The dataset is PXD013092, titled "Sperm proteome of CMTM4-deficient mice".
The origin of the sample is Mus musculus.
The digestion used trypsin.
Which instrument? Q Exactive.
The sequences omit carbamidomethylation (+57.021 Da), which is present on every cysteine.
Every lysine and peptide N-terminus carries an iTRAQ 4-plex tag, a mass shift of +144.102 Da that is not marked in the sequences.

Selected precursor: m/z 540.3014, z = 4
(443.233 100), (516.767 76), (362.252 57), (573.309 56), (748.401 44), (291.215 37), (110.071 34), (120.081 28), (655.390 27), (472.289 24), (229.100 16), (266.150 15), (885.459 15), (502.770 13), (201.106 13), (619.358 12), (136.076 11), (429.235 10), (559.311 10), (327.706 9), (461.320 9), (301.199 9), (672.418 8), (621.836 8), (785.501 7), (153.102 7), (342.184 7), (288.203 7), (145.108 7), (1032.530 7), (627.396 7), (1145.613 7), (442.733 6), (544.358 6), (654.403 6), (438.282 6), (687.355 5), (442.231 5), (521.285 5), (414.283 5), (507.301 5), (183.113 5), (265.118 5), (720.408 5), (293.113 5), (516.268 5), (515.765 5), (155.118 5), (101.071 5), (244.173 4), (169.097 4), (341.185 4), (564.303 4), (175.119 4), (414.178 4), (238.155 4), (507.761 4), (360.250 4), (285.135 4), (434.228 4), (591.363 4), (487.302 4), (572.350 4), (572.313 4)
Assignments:
443.23 → b6++
516.77 → b7++
362.25 → y2
573.31 → b8++
748.40 → b5
291.22 → y1
110.07 → imm. H
120.08 → imm. F
655.39 → y5-NH3
472.29 → b3
229.10 → PM internal
885.46 → b6
201.11 → PM-CO internal
619.36 → b4
327.71 → y5-H2O++
461.32 → y3
672.42 → y5
621.84 → b9++
785.50 → y6
342.18 → LPM internal
145.11 → whole tag
1032.53 → b7
1145.61 → b8
544.36 → y4
654.40 → y5-H2O
687.36 → b10++
507.30 → y8++
183.11 → T(-h2o)V internal
720.41 → a5
155.12 → T(-h2o)V-CO internal
101.07 → imm. Q
564.30 → b8-H2O++
414.18 → FEH internal
507.76 → b7-H2O++
285.14 → HF internal
434.23 → b6-H2O++
591.36 → a4
Candidate: VLDFEHFLPMLQT(-h2o)VAK
Confidence in the match: fairly confident
Mods: dehydration on T13
Elemental formula: C97[13C]6H160N22[15N]2O24S
Mass error: -6.3 ppm
Share of listed intensity explained: 80%
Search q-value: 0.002
Protein match: Myosin light polypeptide 6 (Myl6, Q60605)
Protein positions: 64-79